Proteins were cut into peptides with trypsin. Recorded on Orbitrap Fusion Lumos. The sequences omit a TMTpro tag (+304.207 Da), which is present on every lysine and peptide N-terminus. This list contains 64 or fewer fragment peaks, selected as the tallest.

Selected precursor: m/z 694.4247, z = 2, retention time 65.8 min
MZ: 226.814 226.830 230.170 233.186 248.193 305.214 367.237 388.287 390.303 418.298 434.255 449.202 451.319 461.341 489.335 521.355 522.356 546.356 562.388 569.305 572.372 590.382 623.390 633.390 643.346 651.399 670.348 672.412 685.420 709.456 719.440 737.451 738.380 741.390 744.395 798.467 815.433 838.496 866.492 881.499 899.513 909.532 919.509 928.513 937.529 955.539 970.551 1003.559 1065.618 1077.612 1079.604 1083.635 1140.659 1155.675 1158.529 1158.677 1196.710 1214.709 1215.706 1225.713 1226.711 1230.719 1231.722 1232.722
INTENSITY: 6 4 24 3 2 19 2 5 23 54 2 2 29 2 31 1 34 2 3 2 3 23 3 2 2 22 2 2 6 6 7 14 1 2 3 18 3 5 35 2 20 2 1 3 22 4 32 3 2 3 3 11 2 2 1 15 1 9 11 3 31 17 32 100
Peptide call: LATFEAK
How sure: 0.99
Modified residues: only the fixed ones | Molecular formula: C52[13C]14H108N10[15N]4O17 | Calculated mass: 1386.8368 Da | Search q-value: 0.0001 | Precursor neutral mass: 1386.835 Da
Peak labels: 305.21 is whole tag, 390.30 is a_1, 418.30 is b_1, 449.20 is int ATFE, 451.32 is y_1, 461.34 is a_2, 489.34 is b_2, 522.36 is y_2, 562.39 is a_3, 572.37 is b_3-H2O, 590.38 is b_3, 633.39 is y_3-H2O, 651.40 is y_3, 685.42 is prec-H2O 2+, 709.46 is a_4, 719.44 is b_4-H2O, 737.45 is b_4, 798.47 is y_4, 838.50 is a_5, 866.49 is b_5, 881.50 is y_5-H2O, 899.51 is y_5, 909.53 is a_6, 937.53 is b_6, 970.55 is y_6